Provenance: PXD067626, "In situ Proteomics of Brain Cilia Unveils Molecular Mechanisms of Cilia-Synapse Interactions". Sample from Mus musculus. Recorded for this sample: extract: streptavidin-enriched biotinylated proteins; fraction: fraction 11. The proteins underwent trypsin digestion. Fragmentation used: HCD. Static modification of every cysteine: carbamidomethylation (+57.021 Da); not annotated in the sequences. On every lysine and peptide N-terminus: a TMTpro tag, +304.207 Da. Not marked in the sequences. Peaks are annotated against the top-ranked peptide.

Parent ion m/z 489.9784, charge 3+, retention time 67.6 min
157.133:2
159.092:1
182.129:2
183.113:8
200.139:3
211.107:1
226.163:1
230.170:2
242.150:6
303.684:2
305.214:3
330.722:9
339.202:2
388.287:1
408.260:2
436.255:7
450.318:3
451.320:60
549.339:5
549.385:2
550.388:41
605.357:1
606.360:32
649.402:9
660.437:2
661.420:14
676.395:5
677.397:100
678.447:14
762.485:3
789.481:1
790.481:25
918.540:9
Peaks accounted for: y_1 at 451.320; y_1^2+ at 226.163; y_2 at 550.388; y_3 at 678.447; b_1 at 436.255; b_2 at 549.339; b_3 at 606.360; b_4 at 677.397; b_5 at 790.481; b_6 at 918.540; y_3-18 at 660.437; y_3-17 at 661.420; a_1 at 408.260; a_4 at 649.402; a_5 at 762.485; internal IQ at 242.150; cleaved tag at 305.214
Likeliest peptide: MLGAIQVK
Estimated confidence: 99%
Modified residues: only the fixed ones; Calculated monoisotopic mass: 1466.9140 Da; Mass error: -0.4 ppm; Matched intensity: 88%; Bond coverage: 7 of 7